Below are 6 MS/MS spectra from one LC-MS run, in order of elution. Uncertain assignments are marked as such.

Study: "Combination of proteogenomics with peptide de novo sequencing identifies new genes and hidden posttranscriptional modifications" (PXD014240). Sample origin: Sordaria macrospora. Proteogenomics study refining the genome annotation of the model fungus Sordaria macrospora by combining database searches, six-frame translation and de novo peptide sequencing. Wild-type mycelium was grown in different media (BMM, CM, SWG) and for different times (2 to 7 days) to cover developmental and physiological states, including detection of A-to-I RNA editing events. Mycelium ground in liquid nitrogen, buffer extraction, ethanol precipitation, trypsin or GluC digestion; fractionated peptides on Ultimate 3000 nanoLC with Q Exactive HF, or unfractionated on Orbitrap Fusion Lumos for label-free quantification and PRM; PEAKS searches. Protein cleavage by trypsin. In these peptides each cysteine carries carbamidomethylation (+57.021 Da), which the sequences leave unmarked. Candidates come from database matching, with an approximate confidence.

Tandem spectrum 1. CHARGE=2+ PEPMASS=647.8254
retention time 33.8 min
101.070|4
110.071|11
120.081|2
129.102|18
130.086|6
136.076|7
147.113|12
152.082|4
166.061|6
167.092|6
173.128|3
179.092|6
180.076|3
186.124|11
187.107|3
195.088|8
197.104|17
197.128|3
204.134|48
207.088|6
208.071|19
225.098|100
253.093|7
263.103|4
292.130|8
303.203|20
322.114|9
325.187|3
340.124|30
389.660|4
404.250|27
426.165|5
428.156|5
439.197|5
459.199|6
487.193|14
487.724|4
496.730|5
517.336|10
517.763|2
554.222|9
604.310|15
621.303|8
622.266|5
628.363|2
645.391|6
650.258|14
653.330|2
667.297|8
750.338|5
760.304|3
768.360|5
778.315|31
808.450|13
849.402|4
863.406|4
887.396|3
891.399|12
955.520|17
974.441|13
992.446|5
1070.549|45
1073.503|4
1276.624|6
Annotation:
147.11 y1
204.13 y2
303.20 y3
404.25 y4
517.34 y5
645.39 y6
808.45 y7
955.52 y8
1070.55 y9
604.31 y10++
225.10 b2
340.12 b3
487.19 b4
650.26 b5
778.32 b6
389.66 b6++
891.40 b7
992.45 b8
496.73 b8++
129.10 y1-H2O
130.09 y1-NH3
186.12 y2-H2O
187.11 y2-NH3
628.36 y6-NH3
207.09 b2-H2O
322.11 b3-H2O
760.30 b6-H2O
974.44 b8-H2O
487.72 b8-H2O++
1073.50 b9-H2O
197.10 a2
459.20 a4
622.27 a5
863.41 a7
253.09 internal HD
263.10 internal DF
292.13 internal YQ
426.17 internal DFY
439.20 internal FYQ
554.22 internal DFYQ
101.07 immonium Q
110.07 immonium H
120.08 immonium F
136.08 immonium Y
Peptide call: SHDFYQITVGK
Match probability: 99%
Termini: one end was not made by the enzyme

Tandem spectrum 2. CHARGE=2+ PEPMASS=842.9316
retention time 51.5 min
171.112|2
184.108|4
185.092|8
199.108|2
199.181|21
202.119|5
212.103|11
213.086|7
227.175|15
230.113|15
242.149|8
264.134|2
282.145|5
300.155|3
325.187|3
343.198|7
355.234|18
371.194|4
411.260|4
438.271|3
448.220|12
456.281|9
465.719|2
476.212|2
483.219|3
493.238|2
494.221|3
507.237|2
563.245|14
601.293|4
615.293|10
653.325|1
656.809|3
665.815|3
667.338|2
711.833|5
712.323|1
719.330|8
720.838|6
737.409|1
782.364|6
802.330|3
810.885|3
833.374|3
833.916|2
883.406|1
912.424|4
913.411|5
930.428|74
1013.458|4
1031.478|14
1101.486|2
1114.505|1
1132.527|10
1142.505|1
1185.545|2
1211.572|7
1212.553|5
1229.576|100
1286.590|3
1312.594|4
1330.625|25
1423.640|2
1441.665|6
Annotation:
448.22 y4
563.25 y5
719.33 y7
833.37 y8
930.43 y9
465.72 y9++
1031.48 y10
1132.53 y11
1229.58 y12
615.29 y12++
1330.63 y13
665.82 y13++
227.18 b2
355.23 b3
456.28 b4
912.42 y9-H2O
913.41 y9-NH3
1013.46 y10-H2O
507.24 y10-H2O++
1114.51 y11-H2O
1211.57 y12-H2O
1212.55 y12-NH3
656.81 y13-H2O++
1441.67 y14-NH3
720.84 y14-H2O++
438.27 b4-H2O
199.18 a2
833.92 p-H2O++
171.11 internal TP-CO
184.11 internal PN-CO
199.11 internal TP
202.12 internal QT-CO
212.10 internal PN
230.11 internal QT
242.15 internal LQ
282.15 internal TPT-H2O
300.16 internal TPT
325.19 internal LQT-H2O
343.20 internal LQT
483.22 internal PNGVD
Peptide call: ILQTPTTPNGVDFN(-17.03)GK
Match probability: 70%

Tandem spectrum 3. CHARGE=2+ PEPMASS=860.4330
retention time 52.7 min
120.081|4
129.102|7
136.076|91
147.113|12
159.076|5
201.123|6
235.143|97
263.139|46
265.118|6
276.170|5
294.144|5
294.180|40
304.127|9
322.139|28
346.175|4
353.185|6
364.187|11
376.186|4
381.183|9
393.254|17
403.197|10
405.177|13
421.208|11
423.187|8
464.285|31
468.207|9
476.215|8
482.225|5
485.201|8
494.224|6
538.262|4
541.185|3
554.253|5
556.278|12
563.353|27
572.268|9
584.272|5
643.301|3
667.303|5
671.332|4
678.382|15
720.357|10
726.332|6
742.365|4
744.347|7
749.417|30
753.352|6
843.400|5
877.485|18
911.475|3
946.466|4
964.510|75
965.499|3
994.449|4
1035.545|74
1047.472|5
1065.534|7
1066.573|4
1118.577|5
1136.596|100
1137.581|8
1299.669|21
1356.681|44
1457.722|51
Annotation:
147.11 y1
294.18 y2
393.25 y3
464.29 y4
563.35 y5
678.38 y6
749.42 y7
877.49 y8
964.51 y9
1035.55 y10
1136.60 y11
1299.67 y12
1356.68 y13
1457.72 y14
263.14 b2
364.19 b3
421.21 b4
584.27 b5
129.10 y1-H2O
276.17 y2-H2O
1118.58 y11-H2O
720.36 y14-H2O++
346.18 b3-H2O
403.20 b4-H2O
667.30 b6-H2O
235.14 a2
556.28 a5
159.08 internal TG
201.12 internal VT
265.12 internal YT
304.13 internal TGY-H2O
322.14 internal TGY
423.19 internal TGYT
120.08 immonium F
136.08 immonium Y
Peptide call: YVTGYTASQADVAVFK
Match probability: 99%
Termini: one end was not made by the enzyme

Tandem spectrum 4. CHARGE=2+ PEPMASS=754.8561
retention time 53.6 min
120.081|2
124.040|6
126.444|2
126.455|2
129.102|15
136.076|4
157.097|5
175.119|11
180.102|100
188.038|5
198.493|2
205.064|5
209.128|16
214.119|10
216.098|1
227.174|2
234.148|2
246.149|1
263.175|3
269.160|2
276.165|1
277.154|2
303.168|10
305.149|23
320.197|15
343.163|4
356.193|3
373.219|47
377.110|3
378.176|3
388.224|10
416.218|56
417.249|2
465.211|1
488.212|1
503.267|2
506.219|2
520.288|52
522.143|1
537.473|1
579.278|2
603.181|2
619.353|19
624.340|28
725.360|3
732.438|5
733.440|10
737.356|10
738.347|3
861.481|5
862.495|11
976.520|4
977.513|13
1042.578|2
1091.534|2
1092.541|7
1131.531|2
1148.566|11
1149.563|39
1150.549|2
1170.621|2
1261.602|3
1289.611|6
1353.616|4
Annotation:
175.12 y1
276.17 y2
373.22 y3
520.29 y4
619.35 y5
732.44 y6
861.48 y7
976.52 y8
1091.53 y9
1148.57 y10
157.10 b2
214.12 b3
356.19 y3-NH3
503.27 y4-NH3
1131.53 y10-NH3
129.10 a2
377.11 internal GM(+15.99)GD
120.08 immonium F
Peptide call: GVGM(+15.99)GDDELVFPTR
Match probability: 99%
Termini: one end was not made by the enzyme

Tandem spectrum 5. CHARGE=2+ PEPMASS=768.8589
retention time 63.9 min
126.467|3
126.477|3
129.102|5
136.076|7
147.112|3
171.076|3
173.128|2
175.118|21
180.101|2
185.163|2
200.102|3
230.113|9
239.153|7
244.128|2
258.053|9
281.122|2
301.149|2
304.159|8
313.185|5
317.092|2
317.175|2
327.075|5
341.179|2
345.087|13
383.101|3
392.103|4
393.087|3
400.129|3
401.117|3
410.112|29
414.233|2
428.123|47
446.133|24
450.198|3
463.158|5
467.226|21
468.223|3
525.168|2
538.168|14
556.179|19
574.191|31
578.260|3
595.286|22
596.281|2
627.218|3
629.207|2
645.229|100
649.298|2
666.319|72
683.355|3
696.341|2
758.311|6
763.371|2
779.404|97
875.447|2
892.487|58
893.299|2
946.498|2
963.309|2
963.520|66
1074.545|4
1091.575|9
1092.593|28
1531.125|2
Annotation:
175.12 y1
304.16 y2
467.23 y3
595.29 y4
666.32 y5
779.40 y6
892.49 y7
963.52 y8
1091.58 y9
258.05 b2
345.09 b3
446.13 b4
574.19 b5
645.23 b6
758.31 b7
450.20 y3-NH3
578.26 y4-NH3
649.30 y5-NH3
946.50 y8-NH3
1074.55 y9-NH3
327.08 b3-H2O
428.12 b4-H2O
556.18 b5-H2O
627.22 b6-H2O
317.09 a3
200.10 internal QA
230.11 internal TQ
301.15 internal TQA
313.19 internal QAI
414.23 internal TQAI
136.08 immonium Y
Peptide call: CN(-17.03)STQAIIAQYER
Match probability: 75%

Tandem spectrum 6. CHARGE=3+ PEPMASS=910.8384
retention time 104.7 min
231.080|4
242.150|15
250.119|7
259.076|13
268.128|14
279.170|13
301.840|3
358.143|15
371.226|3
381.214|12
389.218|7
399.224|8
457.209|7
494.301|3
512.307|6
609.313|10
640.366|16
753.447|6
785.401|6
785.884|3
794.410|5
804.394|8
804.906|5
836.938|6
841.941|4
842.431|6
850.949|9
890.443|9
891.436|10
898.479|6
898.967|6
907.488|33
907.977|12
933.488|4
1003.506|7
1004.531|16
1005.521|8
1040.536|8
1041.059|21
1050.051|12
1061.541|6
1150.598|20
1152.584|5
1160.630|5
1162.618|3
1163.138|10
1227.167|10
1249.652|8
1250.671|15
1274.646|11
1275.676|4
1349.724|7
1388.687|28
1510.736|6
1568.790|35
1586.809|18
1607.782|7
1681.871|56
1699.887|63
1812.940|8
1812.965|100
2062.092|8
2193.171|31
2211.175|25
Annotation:
279.17 y2
609.31 b5
933.49 b8
1004.53 b9
1061.54 b10
1160.63 b11
1274.65 b12
1388.69 b13
1586.81 b15
1699.89 b16
1812.97 b17
2211.18 b21
1162.62 b22++
389.22 y3-H2O
1568.79 b15-H2O
785.40 b15-NH3++
1681.87 b16-H2O
841.94 b16-NH3++
898.48 b17-NH3++
1040.54 b20-H2O++
1041.06 b20-NH3++
2193.17 b21-H2O
242.15 internal LQ
399.22 internal IPTS
512.31 internal PTSLL
640.37 internal PTSLLQ
Peptide call: SLDRHPNLAGVNNPTIIPTSLLQLF
Match probability: 99%
Termini: one end was not made by the enzyme